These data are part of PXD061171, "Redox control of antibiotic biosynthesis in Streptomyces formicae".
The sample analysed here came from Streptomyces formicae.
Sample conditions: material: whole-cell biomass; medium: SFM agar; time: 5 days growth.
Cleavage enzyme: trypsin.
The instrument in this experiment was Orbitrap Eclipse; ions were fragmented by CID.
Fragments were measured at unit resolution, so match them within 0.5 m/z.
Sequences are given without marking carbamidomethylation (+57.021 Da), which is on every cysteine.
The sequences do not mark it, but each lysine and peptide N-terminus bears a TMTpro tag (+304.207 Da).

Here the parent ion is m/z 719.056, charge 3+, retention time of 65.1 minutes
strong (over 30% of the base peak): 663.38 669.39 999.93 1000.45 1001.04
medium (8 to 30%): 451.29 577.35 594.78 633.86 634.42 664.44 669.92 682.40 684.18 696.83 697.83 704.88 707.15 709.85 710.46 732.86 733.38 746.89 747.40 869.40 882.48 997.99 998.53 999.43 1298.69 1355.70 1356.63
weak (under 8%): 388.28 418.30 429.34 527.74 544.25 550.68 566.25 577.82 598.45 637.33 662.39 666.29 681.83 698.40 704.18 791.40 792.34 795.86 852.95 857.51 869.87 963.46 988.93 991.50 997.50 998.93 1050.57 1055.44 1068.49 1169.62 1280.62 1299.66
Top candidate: LFTSESVTEGHPDK (prob. 99%)
Modifications: only the fixed ones | Formula: C83[13C]14H153N19[15N]4O31 | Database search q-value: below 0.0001 | Taxon: Streptomyces formicae | Order not fixed by the main ion series: F2-T3, S4-E5, S6-V7
Fragment annotation: 418.30: b1, 429.34: y5(2+), 451.29: y1, 544.25: y7(2+), 566.25: y2, 637.33: y9(2+), 663.38: y3, 664.44: y3 M+1, 666.29: b3, 669.39: b10-18(2+), 746.89: b11(2+), 852.95: b13(2+), 857.51: y5, 869.40: y13(2+), 882.48: b5, 1050.57: b7-18, 1068.49: b7, 1169.62: b8, 1280.62: b9-18, 1298.69: b9, 1299.66: b9 M+1, 1355.70: b10, 1356.63: b10 M+1